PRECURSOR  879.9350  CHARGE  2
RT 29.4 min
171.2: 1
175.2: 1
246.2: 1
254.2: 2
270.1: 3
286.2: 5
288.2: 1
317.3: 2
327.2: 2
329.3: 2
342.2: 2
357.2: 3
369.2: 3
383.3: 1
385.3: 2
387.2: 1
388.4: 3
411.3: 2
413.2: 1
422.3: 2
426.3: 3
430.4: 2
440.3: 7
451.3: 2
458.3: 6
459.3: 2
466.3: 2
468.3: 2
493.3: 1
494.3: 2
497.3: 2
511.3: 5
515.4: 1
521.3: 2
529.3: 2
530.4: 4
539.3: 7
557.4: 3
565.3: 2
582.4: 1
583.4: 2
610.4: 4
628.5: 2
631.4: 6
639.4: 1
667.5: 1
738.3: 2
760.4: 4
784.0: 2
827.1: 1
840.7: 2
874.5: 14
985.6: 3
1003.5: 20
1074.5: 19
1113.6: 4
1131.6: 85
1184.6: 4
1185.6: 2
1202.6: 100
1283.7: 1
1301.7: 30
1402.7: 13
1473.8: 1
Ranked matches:
* GLDATVAGAENETAAAAAR (0.99)
Molecular formula: C71H119N23O29 | Monoisotopic mass: 1757.8544 Da | Error: +0.6 ppm | Bonds covered: 16 of 18 | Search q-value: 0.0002 | Neutral mass: 1757.855 Da | Order not shown by the fragments: G1-D3
Interpreted peaks: 175.2 y(1)+; 246.2 y(2)+; 286.2 b(3)+; 317.3 y(3)+; 357.2 b(4)+; 388.4 y(4)+; 440.3 b(5)-H2O+; 458.3 b(5)+; 459.3 y(5)+; 530.4 y(6)+; 539.3 b(6)-H2O+; 557.4 b(6)+; 610.4 b(7)-H2O+; 631.4 y(7)+; 760.4 y(8)+; 874.5 y(9)+; 985.6 y(10)-H2O+; 1003.5 y(10)+; 1074.5 y(11)+; 1113.6 y(12)-H2O+; 1131.6 y(12)+; 1184.6 y(13)-H2O+; 1202.6 y(13)+; 1301.7 y(14)+; 1402.7 y(15)+

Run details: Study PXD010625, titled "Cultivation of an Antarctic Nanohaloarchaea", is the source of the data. Cell pellet bead-beaten in RIPA buffer; proteins separated on 3-8% Tris-acetate gel, silver-stained, sliced by size range, reduced, alkylated, trypsin-digested in gel; nanoLC-MS/MS on Orbitrap Fusion Lumos. Conditions of this sample: run type: fraction series; organism: Candidatus Nanohaloarchaeum antarcticus with Halorubrum lacusprofundi (enrichment co-culture); material: cells (whole cell protein extract); extract: SDS-PAGE gel slice, in-gel trypsin digest; fraction: gel slice below 52 kDa. The protease used was trypsin. Instrument for these spectra: Orbitrap Fusion Lumos. Fragments were measured at unit resolution, so match them within 0.5 m/z.